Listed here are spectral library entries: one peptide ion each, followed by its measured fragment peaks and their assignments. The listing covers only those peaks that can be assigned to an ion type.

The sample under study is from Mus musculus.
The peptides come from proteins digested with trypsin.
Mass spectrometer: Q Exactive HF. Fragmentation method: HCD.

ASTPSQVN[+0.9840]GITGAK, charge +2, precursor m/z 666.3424
[
(101.071,0.395) Imm-Q
(141.065,0.313) b2-H2O+
(185.092,0.381) internal-PS
(199.107,0.309) internal-TP
(242.113,0.391) b3-H2O+
(275.170,0.511) y3+
(313.149,0.612) internal-PSQ
(376.218,0.420) y4+
(546.321,0.907) y6+
(661.349,0.888) y7+
(760.419,0.897) y8+
(975.506,1.000) y10+
(1072.557,0.908) y11+
]
Match confidence: 99%

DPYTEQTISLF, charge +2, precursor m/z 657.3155
[
(101.071,0.091) Imm-Q
(102.055,0.062) Imm-E
(120.081,1.000) Imm-F
(136.075,0.378) Imm-Y
(166.086,0.531) y1+
(173.128,0.428) internal-IS-CO
(183.112,0.064) internal-IS-H2O
(185.092,0.086) a2+
(187.143,0.091) internal-TI-CO
(197.127,0.040) internal-TI-H2O
(201.123,0.260) internal-IS
(213.086,0.070) b2+
(215.139,0.072) internal-TI
(233.128,0.044) internal-PY-CO
(261.122,0.035) internal-PY
(279.169,0.138) y2+
(341.145,0.063) internal-TEQ-H2O
(344.161,0.068) internal-PYT-H2O
(359.153,0.054) internal-TEQ
(362.170,0.037) internal-PYT
(376.148,0.122) b3+
(459.186,0.050) b4-H2O+
(477.195,0.093) b4+
(491.212,0.071) internal-PYTE
(588.230,0.151) b5-H2O+
(606.238,0.065) b5+
(619.270,0.073) internal-PYTEQ
(716.285,0.045) b6-H2O+
(734.298,0.187) b6+
(817.332,0.184) b7-H2O+
(835.344,0.262) b7+
(930.412,0.045) b8-H2O+
(1017.451,0.045) b9-H2O+
]
Match confidence: 99%

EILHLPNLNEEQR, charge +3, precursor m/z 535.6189
[
(101.071,0.138) Imm-Q
(102.055,0.427) a1+
(110.071,0.675) Imm-H
(158.092,0.166) y1-NH3+
(175.118,0.449) y1+
(212.103,0.197) internal-PN
(215.138,0.429) a2+
(223.155,0.227) internal-LH-CO
(225.124,0.213) b2-H2O+
(243.134,0.392) b2+
(251.149,0.417) internal-LH
(286.150,0.368) y2-NH3+
(303.177,0.736) y2+
(364.233,0.193) internal-ILH
(432.220,0.536) y3+
(475.265,0.621) b4-H2O+
(493.278,0.214) b4+
(543.251,0.285) y4-H2O+
(561.260,0.596) y4+
(588.348,0.846) b5-H2O+
(606.360,0.402) b5+
(658.278,0.254) y5-NH3+
(675.303,1.000) y5+
(799.445,0.232) b7-H2O+
(999.493,0.169) y8+
]
Match confidence: 99%